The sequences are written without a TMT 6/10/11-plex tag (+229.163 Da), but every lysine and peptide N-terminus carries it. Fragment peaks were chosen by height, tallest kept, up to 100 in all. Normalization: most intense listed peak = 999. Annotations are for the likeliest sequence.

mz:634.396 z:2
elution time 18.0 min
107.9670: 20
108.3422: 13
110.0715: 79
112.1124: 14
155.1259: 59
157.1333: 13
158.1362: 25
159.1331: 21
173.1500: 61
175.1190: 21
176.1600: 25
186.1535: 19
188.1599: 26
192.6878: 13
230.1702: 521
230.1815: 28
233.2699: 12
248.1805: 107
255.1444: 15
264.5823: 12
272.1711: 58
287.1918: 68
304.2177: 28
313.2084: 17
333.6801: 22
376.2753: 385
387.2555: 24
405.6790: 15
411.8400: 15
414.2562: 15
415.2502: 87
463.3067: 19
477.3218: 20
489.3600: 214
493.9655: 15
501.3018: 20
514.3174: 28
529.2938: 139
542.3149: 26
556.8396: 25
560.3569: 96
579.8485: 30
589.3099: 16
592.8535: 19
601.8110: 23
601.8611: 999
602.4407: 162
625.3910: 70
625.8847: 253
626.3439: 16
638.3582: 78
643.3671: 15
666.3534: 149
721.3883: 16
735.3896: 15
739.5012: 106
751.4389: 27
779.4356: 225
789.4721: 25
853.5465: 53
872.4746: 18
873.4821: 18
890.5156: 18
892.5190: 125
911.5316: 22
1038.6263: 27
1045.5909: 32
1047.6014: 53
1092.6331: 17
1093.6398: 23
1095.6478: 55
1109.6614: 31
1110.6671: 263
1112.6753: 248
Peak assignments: 110.0715 imm. H; 230.1702 intact tag; 287.1918 b1; 333.6801 b4^2+; 376.2753 y1; 387.2555 a2; 415.2502 b2; 489.3600 y2; 501.3018 a3; 529.2938 b3; 602.4407 y3; 625.3910 precursor-H2O^2+; 625.8847 precursor-NH3^2+; 638.3582 a4; 666.3534 b4; 739.5012 y4; 751.4389 a5; 779.4356 b5; 853.5465 y5; 892.5190 b6
Ranked matches:
* GQNHLIK [confident]
PTMs: only the fixed ones
Monoisotopic mass: 1266.7814 Da
Backbone bonds with an ion: 6 of 6
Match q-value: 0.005

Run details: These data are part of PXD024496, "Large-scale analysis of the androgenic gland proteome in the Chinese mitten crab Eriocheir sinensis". The sample was obtained from Eriocheir sinensis. Proteome profiling of the androgenic gland of the Chinese mitten crab, part of a genome project that combined multiple omics to study sexual development. Androgenic gland samples from three crabs were analysed with no experimental groups. The sample: material: androgenic gland. The protease used was trypsin. Spectra were acquired by HCD fragmentation; the instrument was Q Exactive HF.